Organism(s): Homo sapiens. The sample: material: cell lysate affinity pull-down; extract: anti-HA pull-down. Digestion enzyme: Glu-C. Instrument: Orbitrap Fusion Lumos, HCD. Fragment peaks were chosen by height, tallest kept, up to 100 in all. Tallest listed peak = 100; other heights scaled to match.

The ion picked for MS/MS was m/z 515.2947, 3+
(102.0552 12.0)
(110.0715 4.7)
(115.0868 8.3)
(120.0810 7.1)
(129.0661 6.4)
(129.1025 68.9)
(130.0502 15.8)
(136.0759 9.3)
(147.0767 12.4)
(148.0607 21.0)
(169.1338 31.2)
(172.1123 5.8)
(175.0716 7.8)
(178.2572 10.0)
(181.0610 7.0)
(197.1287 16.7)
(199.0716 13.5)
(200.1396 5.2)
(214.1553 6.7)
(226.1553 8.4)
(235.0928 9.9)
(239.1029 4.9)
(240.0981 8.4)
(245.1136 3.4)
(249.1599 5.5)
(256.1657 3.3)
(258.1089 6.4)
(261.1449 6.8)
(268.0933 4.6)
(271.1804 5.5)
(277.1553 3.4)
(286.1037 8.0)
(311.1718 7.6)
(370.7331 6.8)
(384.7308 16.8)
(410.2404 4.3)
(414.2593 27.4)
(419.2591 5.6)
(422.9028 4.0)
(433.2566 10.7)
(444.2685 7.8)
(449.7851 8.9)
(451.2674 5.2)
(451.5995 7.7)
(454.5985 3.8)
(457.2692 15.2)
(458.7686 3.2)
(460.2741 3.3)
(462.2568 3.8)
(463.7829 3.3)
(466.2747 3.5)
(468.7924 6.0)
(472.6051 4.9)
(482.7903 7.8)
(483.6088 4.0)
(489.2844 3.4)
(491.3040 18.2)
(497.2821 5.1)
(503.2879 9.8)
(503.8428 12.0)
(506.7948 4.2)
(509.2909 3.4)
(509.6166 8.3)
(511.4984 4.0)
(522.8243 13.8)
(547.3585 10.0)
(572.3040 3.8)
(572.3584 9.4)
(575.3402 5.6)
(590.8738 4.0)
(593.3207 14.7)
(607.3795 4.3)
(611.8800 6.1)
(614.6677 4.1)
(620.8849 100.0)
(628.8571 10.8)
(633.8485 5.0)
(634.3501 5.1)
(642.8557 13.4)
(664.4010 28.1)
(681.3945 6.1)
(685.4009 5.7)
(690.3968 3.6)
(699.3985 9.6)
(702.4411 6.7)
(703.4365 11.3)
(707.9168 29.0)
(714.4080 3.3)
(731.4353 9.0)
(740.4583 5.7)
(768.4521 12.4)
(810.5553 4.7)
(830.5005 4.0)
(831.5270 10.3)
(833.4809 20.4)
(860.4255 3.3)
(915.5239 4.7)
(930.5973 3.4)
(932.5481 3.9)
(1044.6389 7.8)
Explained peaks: y1 +E 148.06, y2 +S 235.09, y4 +KV 462.26, y5 +L 575.34, y6 +K 703.44, y7 +K 831.53, y8 +V 930.60, y9 +N 1044.64, y9++ 522.82, y10++ +V 572.36, y11++ +P 620.88, y11+++ 414.26, y12++ +S 664.40, y13++ +S 707.92, b1 +(+42.01)-S 130.05, y11-H2O++ 611.88, y13-NH3++ 699.40, b2-H2O 199.07, b3-H2O 286.10, b13-NH3++ 690.40, a1 102.06, parent-H2O+++ 509.29, parent-NH3+++ 509.62, int PVN 311.17, int PVNV 410.24
Top hit: (+42.01)-SSSPVNVKKLKVSE
Reliability: almost certain
Modifications: acetylation on the N-terminus
Formula: C67H118N18O23
Intensity explained: 38%
Cleavages seen: 12 of 13
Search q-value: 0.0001
Taxon: Homo sapiens
Measured neutral mass: 1542.862 Da
Order taken from the database: K11-V12